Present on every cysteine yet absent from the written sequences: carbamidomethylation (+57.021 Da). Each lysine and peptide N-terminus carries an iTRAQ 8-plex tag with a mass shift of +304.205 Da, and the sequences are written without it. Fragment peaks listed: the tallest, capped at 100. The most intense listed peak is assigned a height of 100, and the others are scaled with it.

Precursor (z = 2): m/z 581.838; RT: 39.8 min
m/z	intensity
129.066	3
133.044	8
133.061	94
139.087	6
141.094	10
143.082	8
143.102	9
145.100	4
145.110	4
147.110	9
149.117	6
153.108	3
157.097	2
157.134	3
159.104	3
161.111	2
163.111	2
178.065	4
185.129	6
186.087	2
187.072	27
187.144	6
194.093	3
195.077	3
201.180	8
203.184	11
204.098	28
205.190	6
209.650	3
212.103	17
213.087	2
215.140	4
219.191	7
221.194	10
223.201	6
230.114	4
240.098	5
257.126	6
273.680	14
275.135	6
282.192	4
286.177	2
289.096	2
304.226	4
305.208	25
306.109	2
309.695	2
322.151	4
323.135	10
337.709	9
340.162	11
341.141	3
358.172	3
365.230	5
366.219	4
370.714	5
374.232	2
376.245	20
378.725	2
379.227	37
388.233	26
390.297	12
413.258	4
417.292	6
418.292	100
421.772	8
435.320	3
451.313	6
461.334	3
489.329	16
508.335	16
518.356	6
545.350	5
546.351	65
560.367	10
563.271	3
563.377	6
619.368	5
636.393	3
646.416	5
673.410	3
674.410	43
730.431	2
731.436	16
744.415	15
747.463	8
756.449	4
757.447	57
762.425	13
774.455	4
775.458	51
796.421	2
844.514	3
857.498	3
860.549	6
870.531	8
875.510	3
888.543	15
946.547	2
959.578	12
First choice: IQQTIAAN - 99%
Modified residues: only the fixed ones | Chemical formula: C43[13C]7H87N14[15N]O16 | Intensity explained: 56% | Cleavages seen: 7 of 7 | Neutral mass: 1161.661 Da | Order not shown by the fragments: none
Peak identities: y1 133.061; y2 204.098; y3 275.135; b1 418.292; b2 546.351; b3 674.410; b4 775.458; b5 888.543; b6 959.578; y2-H2O 186.087; y2-NH3 187.072; y3-H2O 257.126; b4-H2O 757.447; b5-H2O 870.531; a1 390.297; a2 518.356; a3 646.416; a4 747.463; a5 860.549; int(AA) 143.082; int(IA-CO) 157.134; int(IA) 185.129; int(TI-CO) 187.144; int(QT-H2O) 212.103; int(TI) 215.140; int(QT) 230.114; int(TIA) 286.177; int(QQT-H2O) 340.162; int(QQT) 358.172

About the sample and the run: The sample derives from Sus scrofa domesticus. Recorded for this sample: run type: fraction series; strain: Duroc x Landrace x Large White crossbred; material: longissimus dorsi skeletal muscle; multiplexed diets: control (1.31% lysine), lysine deficiency (0.83% lysine), lysine rescue, pooled reference; fraction: 14. Protein digestion was performed with trypsin. Setup: Orbitrap Fusion, HCD.